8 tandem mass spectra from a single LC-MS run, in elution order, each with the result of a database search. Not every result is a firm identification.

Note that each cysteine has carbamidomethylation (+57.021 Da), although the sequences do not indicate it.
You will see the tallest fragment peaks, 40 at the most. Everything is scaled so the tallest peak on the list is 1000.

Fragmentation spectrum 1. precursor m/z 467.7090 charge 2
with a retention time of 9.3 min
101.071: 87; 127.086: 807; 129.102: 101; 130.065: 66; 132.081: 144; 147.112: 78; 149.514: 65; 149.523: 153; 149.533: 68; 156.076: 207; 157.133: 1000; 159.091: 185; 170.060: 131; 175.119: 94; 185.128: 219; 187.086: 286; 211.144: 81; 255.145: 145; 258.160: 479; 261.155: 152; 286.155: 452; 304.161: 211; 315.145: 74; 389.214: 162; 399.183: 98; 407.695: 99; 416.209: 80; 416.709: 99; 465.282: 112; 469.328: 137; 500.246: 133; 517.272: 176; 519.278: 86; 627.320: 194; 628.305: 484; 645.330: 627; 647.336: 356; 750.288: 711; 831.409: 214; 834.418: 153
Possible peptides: {"AISEDDER": "90%"}
Chemical formula: C36H59N11O18
Neutral mass: 933.403 Da
Interpreted peaks:
101.071: 87 ?; 127.086: 807 ?; 129.102: 101 ?; 130.065: 66 ?; 132.081: 144 ?; 147.112: 78 ?; 149.514: 65 ?; 149.523: 153 ?; 149.533: 68 ?; 156.076: 207 ?; 157.133: 1000 a2; 159.091: 185 ?; 170.060: 131 ?; 175.119: 94 y1; 185.128: 219 b2; 187.086: 286 ?; 211.144: 81 ?; 255.145: 145 ?; 258.160: 479 ?; 261.155: 152 ?; 286.155: 452 y2-H2O; 304.161: 211 y2; 315.145: 74 ?; 389.214: 162 ?; 399.183: 98 ?; 407.695: 99 ?; 416.209: 80 ?; 416.709: 99 ?; 465.282: 112 ?; 469.328: 137 ?; 500.246: 133 ?; 517.272: 176 ?; 519.278: 86 ?; 627.320: 194 ?; 628.305: 484 ?; 645.330: 627 ?; 647.336: 356 ?; 750.288: 711 y6; 831.409: 214 ?; 834.418: 153 ?

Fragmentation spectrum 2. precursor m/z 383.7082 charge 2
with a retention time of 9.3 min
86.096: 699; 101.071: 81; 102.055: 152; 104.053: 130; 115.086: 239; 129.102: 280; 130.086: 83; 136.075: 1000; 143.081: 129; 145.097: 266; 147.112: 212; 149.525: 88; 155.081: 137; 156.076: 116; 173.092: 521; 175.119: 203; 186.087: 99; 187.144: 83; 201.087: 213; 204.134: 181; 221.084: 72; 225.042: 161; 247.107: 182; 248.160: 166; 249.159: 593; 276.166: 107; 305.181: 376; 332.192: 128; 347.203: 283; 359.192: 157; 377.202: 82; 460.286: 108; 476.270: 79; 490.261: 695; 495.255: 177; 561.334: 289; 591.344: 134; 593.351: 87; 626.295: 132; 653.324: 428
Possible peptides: {"LYGQTGK": "99%"}
Chemical formula: C34H55N9O11
Neutral mass: 765.402 Da
Interpreted peaks:
86.096: 699 immonium L/I; 101.071: 81 immonium Q; 102.055: 152 ?; 104.053: 130 ?; 115.086: 239 ?; 129.102: 280 y1-H2O; 130.086: 83 y1-NH3; 136.075: 1000 immonium Y; 143.081: 129 ?; 145.097: 266 ?; 147.112: 212 y1; 149.525: 88 ?; 155.081: 137 ?; 156.076: 116 ?; 173.092: 521 ?; 175.119: 203 ?; 186.087: 99 int. GQ; 187.144: 83 ?; 201.087: 213 ?; 204.134: 181 y2; 221.084: 72 ?; 225.042: 161 ?; 247.107: 182 ?; 248.160: 166 ?; 249.159: 593 a2; 276.166: 107 ?; 305.181: 376 y3; 332.192: 128 ?; 347.203: 283 ?; 359.192: 157 ?; 377.202: 82 ?; 460.286: 108 ?; 476.270: 79 ?; 490.261: 695 y5; 495.255: 177 ?; 561.334: 289 ?; 591.344: 134 ?; 593.351: 87 ?; 626.295: 132 ?; 653.324: 428 y6

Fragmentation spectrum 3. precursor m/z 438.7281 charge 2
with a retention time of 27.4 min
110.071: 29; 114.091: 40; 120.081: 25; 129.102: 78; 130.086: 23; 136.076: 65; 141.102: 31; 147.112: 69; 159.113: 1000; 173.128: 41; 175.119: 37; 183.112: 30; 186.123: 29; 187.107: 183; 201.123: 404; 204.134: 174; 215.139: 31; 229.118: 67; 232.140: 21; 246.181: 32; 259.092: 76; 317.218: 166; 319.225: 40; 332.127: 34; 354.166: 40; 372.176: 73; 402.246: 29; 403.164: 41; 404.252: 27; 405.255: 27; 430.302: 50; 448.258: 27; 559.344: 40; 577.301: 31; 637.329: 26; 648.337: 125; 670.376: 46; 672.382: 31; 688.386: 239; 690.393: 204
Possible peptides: {"DLAEMAVK": "99%"}
Chemical formula: C37H65N9O13S
Neutral mass: 875.442 Da
Interpreted peaks:
110.071: 29 ?; 114.091: 40 ?; 120.081: 25 ?; 129.102: 78 y1-H2O; 130.086: 23 y1-NH3; 136.076: 65 ?; 141.102: 31 ?; 147.112: 69 y1; 159.113: 1000 ?; 173.128: 41 ?; 175.119: 37 ?; 183.112: 30 ?; 186.123: 29 ?; 187.107: 183 ?; 201.123: 404 a2; 204.134: 174 ?; 215.139: 31 ?; 229.118: 67 b2; 232.140: 21 ?; 246.181: 32 y2; 259.092: 76 ?; 317.218: 166 y3; 319.225: 40 ?; 332.127: 34 int. AEM; 354.166: 40 ?; 372.176: 73 ?; 402.246: 29 ?; 403.164: 41 int. AEMA; 404.252: 27 ?; 405.255: 27 ?; 430.302: 50 ?; 448.258: 27 y4; 559.344: 40 ?; 577.301: 31 y5; 637.329: 26 ?; 648.337: 125 y6; 670.376: 46 ?; 672.382: 31 ?; 688.386: 239 ?; 690.393: 204 ?

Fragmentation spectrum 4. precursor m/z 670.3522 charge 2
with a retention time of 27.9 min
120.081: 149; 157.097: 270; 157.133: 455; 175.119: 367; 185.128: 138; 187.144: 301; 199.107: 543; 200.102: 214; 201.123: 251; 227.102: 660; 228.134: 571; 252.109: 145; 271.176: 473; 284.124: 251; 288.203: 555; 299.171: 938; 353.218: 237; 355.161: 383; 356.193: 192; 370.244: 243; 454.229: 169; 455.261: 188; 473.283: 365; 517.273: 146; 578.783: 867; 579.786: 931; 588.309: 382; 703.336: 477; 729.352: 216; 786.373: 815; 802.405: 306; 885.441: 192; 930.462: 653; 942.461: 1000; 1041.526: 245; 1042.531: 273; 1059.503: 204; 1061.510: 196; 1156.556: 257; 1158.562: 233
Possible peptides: {"VGAAVGVGPDNDLR": "99%"}
Chemical formula: C56H94N18O20
Neutral mass: 1338.690 Da
Interpreted peaks:
120.081: 149 ?; 157.097: 270 b2; 157.133: 455 ?; 175.119: 367 y1; 185.128: 138 ?; 187.144: 301 ?; 199.107: 543 ?; 200.102: 214 int. GAA; 201.123: 251 ?; 227.102: 660 ?; 228.134: 571 b3; 252.109: 145 ?; 271.176: 473 y2-NH3; 284.124: 251 ?; 288.203: 555 y2; 299.171: 938 b4; 353.218: 237 ?; 355.161: 383 ?; 356.193: 192 ?; 370.244: 243 ?; 454.229: 169 ?; 455.261: 188 b6; 473.283: 365 ?; 517.273: 146 y4; 578.783: 867 ?; 579.786: 931 ?; 588.309: 382 ?; 703.336: 477 ?; 729.352: 216 y6; 786.373: 815 y7; 802.405: 306 ?; 885.441: 192 y8; 930.462: 653 ?; 942.461: 1000 y9; 1041.526: 245 y10; 1042.531: 273 y10 13C; 1059.503: 204 ?; 1061.510: 196 ?; 1156.556: 257 ?; 1158.562: 233 ?

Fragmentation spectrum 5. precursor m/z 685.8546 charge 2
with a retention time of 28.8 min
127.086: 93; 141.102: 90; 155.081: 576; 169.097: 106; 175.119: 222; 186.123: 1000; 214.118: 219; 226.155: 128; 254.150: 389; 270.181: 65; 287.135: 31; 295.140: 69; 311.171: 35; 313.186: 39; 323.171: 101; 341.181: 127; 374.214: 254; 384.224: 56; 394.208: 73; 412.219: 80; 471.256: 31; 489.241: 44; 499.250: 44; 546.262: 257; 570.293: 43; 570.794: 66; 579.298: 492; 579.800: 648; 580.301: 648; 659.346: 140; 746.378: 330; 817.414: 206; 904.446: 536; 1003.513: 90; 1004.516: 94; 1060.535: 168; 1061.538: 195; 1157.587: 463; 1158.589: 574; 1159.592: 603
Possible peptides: {"NVPGVSASLGDAQR": "99%"}
Chemical formula: C56H95N19O21
Neutral mass: 1369.695 Da
Interpreted peaks:
127.086: 93 int. PG-CO; 141.102: 90 ?; 155.081: 576 int. PG; 169.097: 106 ?; 175.119: 222 y1; 186.123: 1000 a2; 214.118: 219 b2; 226.155: 128 ?; 254.150: 389 int. VPG; 270.181: 65 ?; 287.135: 31 ?; 295.140: 69 ?; 311.171: 35 b3; 313.186: 39 ?; 323.171: 101 ?; 341.181: 127 int. PGVS; 374.214: 254 y3; 384.224: 56 ?; 394.208: 73 ?; 412.219: 80 int. PGVSA; 471.256: 31 ?; 489.241: 44 y4; 499.250: 44 int. PGVSAS; 546.262: 257 y5; 570.293: 43 y12-H2O^2+; 570.794: 66 ?; 579.298: 492 y12^2+; 579.800: 648 y12^2+ 13C; 580.301: 648 y12^2+ 13C2; 659.346: 140 y6; 746.378: 330 y7; 817.414: 206 y8; 904.446: 536 y9; 1003.513: 90 y10; 1004.516: 94 y10 13C; 1060.535: 168 y11; 1061.538: 195 y11 13C; 1157.587: 463 y12; 1158.589: 574 y12 13C; 1159.592: 603 y12 13C2

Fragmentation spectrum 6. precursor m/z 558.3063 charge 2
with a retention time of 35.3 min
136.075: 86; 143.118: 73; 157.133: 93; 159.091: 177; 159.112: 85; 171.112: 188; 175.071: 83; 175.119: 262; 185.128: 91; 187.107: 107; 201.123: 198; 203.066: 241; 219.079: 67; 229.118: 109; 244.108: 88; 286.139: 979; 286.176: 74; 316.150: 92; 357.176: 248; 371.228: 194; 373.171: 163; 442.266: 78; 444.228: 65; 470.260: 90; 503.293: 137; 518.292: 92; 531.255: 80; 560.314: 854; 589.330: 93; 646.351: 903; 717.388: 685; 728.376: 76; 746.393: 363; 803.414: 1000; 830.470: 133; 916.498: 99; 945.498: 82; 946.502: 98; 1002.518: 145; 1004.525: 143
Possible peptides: {"IGDLAGAELTR": "99%"}
Chemical formula: C47H82N14O17
Neutral mass: 1114.598 Da
Interpreted peaks:
136.075: 86 ?; 143.118: 73 a2; 157.133: 93 int. LA-CO; 159.091: 177 ?; 159.112: 85 ?; 171.112: 188 b2; 175.071: 83 ?; 175.119: 262 y1; 185.128: 91 int. LA; 187.107: 107 ?; 201.123: 198 int. DL-CO; 203.066: 241 ?; 219.079: 67 ?; 229.118: 109 int. DL; 244.108: 88 ?; 286.139: 979 b3; 286.176: 74 ?; 316.150: 92 ?; 357.176: 248 int. GDLA; 371.228: 194 ?; 373.171: 163 ?; 442.266: 78 a5; 444.228: 65 ?; 470.260: 90 b5; 503.293: 137 ?; 518.292: 92 y4; 531.255: 80 ?; 560.314: 854 ?; 589.330: 93 y5; 646.351: 903 y6; 717.388: 685 y7; 728.376: 76 ?; 746.393: 363 ?; 803.414: 1000 ?; 830.470: 133 y8; 916.498: 99 ?; 945.498: 82 y9; 946.502: 98 y9 13C; 1002.518: 145 y10; 1004.525: 143 ?

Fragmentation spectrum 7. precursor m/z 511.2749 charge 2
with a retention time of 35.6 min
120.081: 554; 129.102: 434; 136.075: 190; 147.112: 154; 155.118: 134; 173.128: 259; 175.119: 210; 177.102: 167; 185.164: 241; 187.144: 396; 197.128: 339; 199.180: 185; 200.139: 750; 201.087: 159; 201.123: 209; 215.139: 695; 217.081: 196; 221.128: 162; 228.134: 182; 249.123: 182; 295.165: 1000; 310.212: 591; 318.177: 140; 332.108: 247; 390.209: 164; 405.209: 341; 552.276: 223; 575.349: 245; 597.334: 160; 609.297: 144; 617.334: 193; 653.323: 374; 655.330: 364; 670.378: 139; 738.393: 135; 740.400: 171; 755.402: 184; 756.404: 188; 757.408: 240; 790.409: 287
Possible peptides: {"SGIFNLGTGR": "55%", "GFTVNLGTGR": "5%"}
Neutral mass: 1020.535 Da
Interpreted peaks, taking the likeliest candidate:
120.081: 554 immonium F; 129.102: 434 ?; 136.075: 190 ?; 147.112: 154 ?; 155.118: 134 ?; 173.128: 259 ?; 175.119: 210 y1; 177.102: 167 ?; 185.164: 241 ?; 187.144: 396 ?; 197.128: 339 ?; 199.180: 185 ?; 200.139: 750 ?; 201.087: 159 ?; 201.123: 209 ?; 215.139: 695 ?; 217.081: 196 ?; 221.128: 162 ?; 228.134: 182 ?; 249.123: 182 ?; 295.165: 1000 ?; 310.212: 591 ?; 318.177: 140 ?; 332.108: 247 ?; 390.209: 164 y4; 405.209: 341 b4; 552.276: 223 ?; 575.349: 245 ?; 597.334: 160 ?; 609.297: 144 ?; 617.334: 193 y6; 653.323: 374 ?; 655.330: 364 ?; 670.378: 139 ?; 738.393: 135 ?; 740.400: 171 ?; 755.402: 184 ?; 756.404: 188 ?; 757.408: 240 ?; 790.409: 287 b8

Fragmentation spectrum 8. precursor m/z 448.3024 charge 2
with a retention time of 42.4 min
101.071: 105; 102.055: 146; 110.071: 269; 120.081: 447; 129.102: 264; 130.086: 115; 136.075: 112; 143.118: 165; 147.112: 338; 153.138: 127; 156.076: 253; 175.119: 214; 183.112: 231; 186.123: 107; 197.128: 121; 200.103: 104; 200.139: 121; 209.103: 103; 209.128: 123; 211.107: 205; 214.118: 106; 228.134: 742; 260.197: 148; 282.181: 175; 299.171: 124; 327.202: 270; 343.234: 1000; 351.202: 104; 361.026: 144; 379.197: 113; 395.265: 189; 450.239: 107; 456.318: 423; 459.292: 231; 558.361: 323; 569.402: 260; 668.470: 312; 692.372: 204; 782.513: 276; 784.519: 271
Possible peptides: {"INVILPVK": "99%"}
Chemical formula: C43H78N10O10
Neutral mass: 894.590 Da
Interpreted peaks:
101.071: 105 ?; 102.055: 146 ?; 110.071: 269 ?; 120.081: 447 ?; 129.102: 264 y1-H2O; 130.086: 115 y1-NH3; 136.075: 112 ?; 143.118: 165 ?; 147.112: 338 y1; 153.138: 127 ?; 156.076: 253 ?; 175.119: 214 ?; 183.112: 231 ?; 186.123: 107 int. NV-CO; 197.128: 121 int. PV; 200.103: 104 ?; 200.139: 121 a2; 209.103: 103 ?; 209.128: 123 ?; 211.107: 205 b2-NH3; 214.118: 106 int. NV; 228.134: 742 b2; 260.197: 148 ?; 282.181: 175 ?; 299.171: 124 ?; 327.202: 270 b3; 343.234: 1000 y3; 351.202: 104 ?; 361.026: 144 ?; 379.197: 113 ?; 395.265: 189 ?; 450.239: 107 ?; 456.318: 423 y4; 459.292: 231 ?; 558.361: 323 ?; 569.402: 260 y5; 668.470: 312 y6; 692.372: 204 ?; 782.513: 276 y7; 784.519: 271 ?

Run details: The digesting enzyme was trypsin. Tandem mass spectra were obtained on Orbitrap Fusion by means of HCD fragmentation.